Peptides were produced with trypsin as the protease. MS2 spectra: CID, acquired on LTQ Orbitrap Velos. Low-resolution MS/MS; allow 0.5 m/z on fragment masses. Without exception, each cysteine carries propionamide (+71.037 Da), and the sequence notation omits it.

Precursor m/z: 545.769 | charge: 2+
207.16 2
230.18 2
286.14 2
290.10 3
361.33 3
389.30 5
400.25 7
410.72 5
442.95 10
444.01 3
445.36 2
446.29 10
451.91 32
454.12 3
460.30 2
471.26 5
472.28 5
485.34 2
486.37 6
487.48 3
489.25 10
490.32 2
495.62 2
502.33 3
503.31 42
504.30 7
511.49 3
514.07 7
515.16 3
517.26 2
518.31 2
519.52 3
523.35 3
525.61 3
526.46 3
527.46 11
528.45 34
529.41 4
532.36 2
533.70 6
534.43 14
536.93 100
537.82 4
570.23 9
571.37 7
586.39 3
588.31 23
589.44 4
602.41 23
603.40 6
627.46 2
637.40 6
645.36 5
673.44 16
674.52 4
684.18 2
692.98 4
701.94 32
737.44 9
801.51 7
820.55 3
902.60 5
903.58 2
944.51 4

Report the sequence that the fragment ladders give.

The 2+ precursor ion, m/z 545.769, has neutral mass 1089.523 Da.

y-ion ladder, read starting at the C-terminus, from H2O plus a proton (19.018):
y? 389.30: +370.28 = a gap, left open
y? 446.29: +56.99 = G
y? 503.31: +57.02 = G
y? 602.41: +99.10 = V
y? 673.44: +71.03 = A
y? 801.51: +128.07 = K/Q
y? 902.60: +101.09 = T
MH+ - last y ion: 187.93 = a mass that would fit G + M, or S + T

The b series goes from the N-terminus, and its starting value is a proton (1.007):
b? 290.10: +289.09 = a mass that would fit C(+71.04) + D
b? 489.25: +199.15 = a mass that would fit A + K/Q
b? 588.31: +99.06 = V
b? 645.36: +57.05 = G
b? 944.51: +299.15 = a mass that would fit L/I + W
Spacing between the final b ion and MH+ minus water: 128.01 = K/Q

Between the cleavages of b 944.51 and y 389.30, by the precursor mass: 242.27 = a mass that would fit E + L/I, or K/Q + N

Together the steps give [gap 187.93]T(K/Q)AVGG[gap 242.27](K/Q), with each open stretch written as its mass.

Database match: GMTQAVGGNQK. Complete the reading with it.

GM weighs 188.062, for the gap of 187.93.
NQ weighs 242.102, for the gap of 242.27.
Calculated mass 1089.524 Da; observed 1089.523 Da.

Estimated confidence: confident
Fragment assignments:
mz,ion
389.30,y3
446.29,y4
503.31,y5
602.41,y6
673.44,y7
801.51,y8
902.60,y9
451.91,y9++
290.10,b3
489.25,b5
588.31,b6
645.36,b7
944.51,b10
485.34,y5-H2O
486.37,y5-NH3
442.95,y9-H2O++
400.25,b4-H2O
471.26,b5-H2O
472.28,b5-NH3
570.23,b6-H2O
536.93,prec-H2O++
490.32,b5 13C
504.30,y5 13C
589.44,b6 13C
603.40,y6 13C
674.52,y7 13C
903.58,y9 13C